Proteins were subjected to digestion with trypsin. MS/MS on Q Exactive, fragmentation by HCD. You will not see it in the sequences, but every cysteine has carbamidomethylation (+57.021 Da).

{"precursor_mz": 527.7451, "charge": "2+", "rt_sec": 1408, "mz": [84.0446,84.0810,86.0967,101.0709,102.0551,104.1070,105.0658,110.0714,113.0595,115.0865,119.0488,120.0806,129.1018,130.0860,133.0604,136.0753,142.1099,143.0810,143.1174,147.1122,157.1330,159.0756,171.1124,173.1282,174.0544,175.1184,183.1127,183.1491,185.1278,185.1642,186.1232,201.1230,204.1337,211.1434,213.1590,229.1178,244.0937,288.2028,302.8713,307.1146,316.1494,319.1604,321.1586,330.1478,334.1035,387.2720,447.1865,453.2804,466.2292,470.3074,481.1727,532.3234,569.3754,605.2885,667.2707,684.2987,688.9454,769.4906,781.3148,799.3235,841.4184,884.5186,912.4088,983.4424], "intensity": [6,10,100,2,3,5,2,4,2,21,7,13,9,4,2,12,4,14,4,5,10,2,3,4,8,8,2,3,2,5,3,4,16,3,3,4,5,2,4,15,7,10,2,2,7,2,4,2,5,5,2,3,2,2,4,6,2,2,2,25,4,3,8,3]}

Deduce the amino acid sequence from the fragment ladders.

The 2+ precursor at m/z 527.7451 corresponds to a neutral mass of 1053.476 Da.

y series, C-terminal end first, starting from the mass of water plus a proton (19.018):
y1 147.1122: +128.0944 = K
y2 204.1337: +57.0215 = G
y3 319.1604: +115.0267 = D
y4 466.2292: +147.0688 = F
y? 684.2987: +218.0695 = tentatively A + M(+15.99), or M + S, order unknown
y? 799.3235: +115.0248 = D
y? 912.4088: +113.0853 = L/I
y? 983.4424: +71.0336 = A
Delta mass, final y ion to intact peptide (MH+): 71.04 = A

Result: AALD<218.0695>FDGK, incomplete where a mass is shown. L stands for leucine or isoleucine, which have the same mass.

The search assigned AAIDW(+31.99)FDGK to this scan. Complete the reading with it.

218.0695 Da is W(+31.99), whose residues add up to 218.069.
Its calculated mass is 1053.477 Da, and the precursor gives 1053.476.

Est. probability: 90%
Matched peaks: 84.0810 is Imm-K-NH3, 86.0967 is Imm-L/I, 115.0865 is a2, 120.0806 is Imm-F, 129.1018 is y1-H2O, 130.0860 is y1-NH3, 143.0810 is b2, 147.1122 is y1, 157.1330 is AI-CO internal, 185.1278 is AI internal, 186.1232 is y2-H2O, 201.1230 is ID-CO internal, 204.1337 is y2, 229.1178 is ID internal, 319.1604 is y3, 334.1035 is DW(+31.99) internal, 447.1865 is IDW(+31.99) internal, 466.2292 is y4, 481.1727 is DW(+31.99)F internal, 667.2707 is y5-NH3, 684.2987 is y5, 781.3148 is y6-H2O, 799.3235 is y6, 912.4088 is y7, 983.4424 is y8